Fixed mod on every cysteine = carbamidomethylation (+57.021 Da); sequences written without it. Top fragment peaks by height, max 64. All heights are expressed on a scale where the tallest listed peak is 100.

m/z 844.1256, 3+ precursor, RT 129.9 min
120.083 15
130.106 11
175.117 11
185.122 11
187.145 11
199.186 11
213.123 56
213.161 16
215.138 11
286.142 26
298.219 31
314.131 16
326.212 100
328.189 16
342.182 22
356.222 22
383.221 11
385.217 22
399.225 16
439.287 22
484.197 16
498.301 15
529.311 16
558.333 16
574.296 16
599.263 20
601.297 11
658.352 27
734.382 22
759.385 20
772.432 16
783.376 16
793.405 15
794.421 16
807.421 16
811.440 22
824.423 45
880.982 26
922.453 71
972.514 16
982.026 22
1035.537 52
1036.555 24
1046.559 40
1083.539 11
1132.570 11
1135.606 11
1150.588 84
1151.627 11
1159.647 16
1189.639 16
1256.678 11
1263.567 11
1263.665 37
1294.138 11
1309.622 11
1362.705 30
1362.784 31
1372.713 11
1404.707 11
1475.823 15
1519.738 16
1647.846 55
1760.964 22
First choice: [Acetyl]-AVLLETTLGDIVIDLYTEERPK - near certain, 99%
Modifications: acetylation on the N-terminus; Molecular formula: C114H188N26O38; Intensity explained: 63%; Order taken from the database: A1-V2, G9-D10, E19-K22
Assigned peaks: 529.311 y4; 658.352 y5; 759.385 y6; 922.453 y7; 1035.537 y8; 1150.588 y9; 1263.665 y10; 1362.705 y11; 1475.823 y12; 1647.846 y14; 824.423 y14^2+; 1760.964 y15; 880.982 y15^2+; 982.026 y17^2+; 1046.559 y18^2+; 1159.647 y20^2+; 213.123 b2; 326.212 b3; 439.287 b4; 1132.570 y9-H2O; 1362.784 b13-H2O; 1135.606 b20-NH3^2+; 187.145 internal TL-CO; 213.161 internal VL; 215.138 internal TL; 286.142 internal LGD; 328.189 internal DIV; 356.222 internal LLE; 399.225 internal LGDI

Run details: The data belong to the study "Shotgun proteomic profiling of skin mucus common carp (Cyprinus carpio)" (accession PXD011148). Sampled organism(s): Cyprinus carpio. The digesting enzyme was trypsin. Source instrument: TripleTOF 5600.